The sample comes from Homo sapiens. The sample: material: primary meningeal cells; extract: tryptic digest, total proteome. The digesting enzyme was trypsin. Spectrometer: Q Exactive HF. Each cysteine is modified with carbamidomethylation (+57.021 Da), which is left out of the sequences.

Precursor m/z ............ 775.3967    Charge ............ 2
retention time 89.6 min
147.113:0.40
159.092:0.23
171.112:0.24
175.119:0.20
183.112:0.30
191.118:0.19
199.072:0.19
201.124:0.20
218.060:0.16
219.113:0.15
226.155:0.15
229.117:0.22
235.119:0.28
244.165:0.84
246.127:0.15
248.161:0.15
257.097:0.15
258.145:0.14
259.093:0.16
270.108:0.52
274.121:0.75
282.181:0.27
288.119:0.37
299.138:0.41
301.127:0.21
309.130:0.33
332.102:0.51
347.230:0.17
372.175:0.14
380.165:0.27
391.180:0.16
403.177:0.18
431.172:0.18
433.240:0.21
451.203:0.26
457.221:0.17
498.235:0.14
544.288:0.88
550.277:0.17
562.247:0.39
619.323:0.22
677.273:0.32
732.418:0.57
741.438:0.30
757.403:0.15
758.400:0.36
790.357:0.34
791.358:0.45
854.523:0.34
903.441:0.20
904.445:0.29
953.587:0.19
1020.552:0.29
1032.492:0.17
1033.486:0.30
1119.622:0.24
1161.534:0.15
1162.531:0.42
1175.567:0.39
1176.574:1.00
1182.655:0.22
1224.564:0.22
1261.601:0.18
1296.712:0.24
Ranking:
1) CGNVVYISIPHYK (90%)
PTMs: only the fixed ones
Elemental formula: C71H108N18O19S
Bond coverage: 6 of 12
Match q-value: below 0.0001
From protein: La-related protein 7 (LARP7, Q4G0J3)
Position in protein: 148-160
Protein's organism: Homo sapiens
Precursor neutral mass: 1548.779 Da
Order not fixed by the main ion series: C1-G2, Y6-I9, P10-Y12
Ion assignments: 147.113 [y1+] | 218.060 [b2+] | 332.102 [b3+] | 403.177 [a4+] | 431.172 [b4+] | 544.288 [y4+] | 1020.552 [y8+] | 1119.622 [y9+]